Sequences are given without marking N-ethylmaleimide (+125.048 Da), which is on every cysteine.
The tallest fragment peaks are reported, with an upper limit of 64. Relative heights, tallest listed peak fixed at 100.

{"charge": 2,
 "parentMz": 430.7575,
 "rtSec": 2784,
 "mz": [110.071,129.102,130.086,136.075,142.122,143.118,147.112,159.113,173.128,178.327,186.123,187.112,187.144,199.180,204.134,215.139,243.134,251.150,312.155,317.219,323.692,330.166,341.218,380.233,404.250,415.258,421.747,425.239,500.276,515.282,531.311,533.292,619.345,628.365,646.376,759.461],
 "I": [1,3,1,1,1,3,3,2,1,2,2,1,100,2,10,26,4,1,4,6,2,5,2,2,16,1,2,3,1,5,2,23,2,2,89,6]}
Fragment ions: y1 = 147.112, y2 = 204.134, y3 = 317.219, y4 = 404.250, y5 = 533.292, y6 = 646.376, y6++ = 323.692, y7 = 759.461, y7++ = 380.233, b2 = 215.139, y1-H2O = 129.102, y1-NH3 = 130.086, y2-H2O = 186.123, y5-H2O = 515.282, y6-H2O = 628.365, a2 = 187.144, int(IE) = 243.134, int(IES-H2O) = 312.155, int(IES) = 330.166
Peptide candidates:
- TLIESLGK (almost certain, 99%)
Mods: none | Calculated mass: 859.5015 Da | Error: -1.2 ppm | Matched intensity: 91% | Bond coverage: 7 of 7 | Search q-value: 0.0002 | Specificity: one end was not made by the enzyme

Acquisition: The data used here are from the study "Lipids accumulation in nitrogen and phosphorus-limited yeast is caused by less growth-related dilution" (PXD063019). Organisms in this study: Yarrowia lipolytica and Rhodotorula toruloides. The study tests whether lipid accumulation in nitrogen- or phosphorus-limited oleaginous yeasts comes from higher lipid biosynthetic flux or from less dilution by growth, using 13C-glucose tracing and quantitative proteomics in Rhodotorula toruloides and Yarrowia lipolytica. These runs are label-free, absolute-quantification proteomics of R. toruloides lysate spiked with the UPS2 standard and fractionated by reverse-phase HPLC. Sample conditions: strain: IFO0880; material: cells; method: label-free data-dependent acquisition, Orbitrap Fusion Lumos. The digest was prepared with trypsin. The data were collected using HCD fragmentation.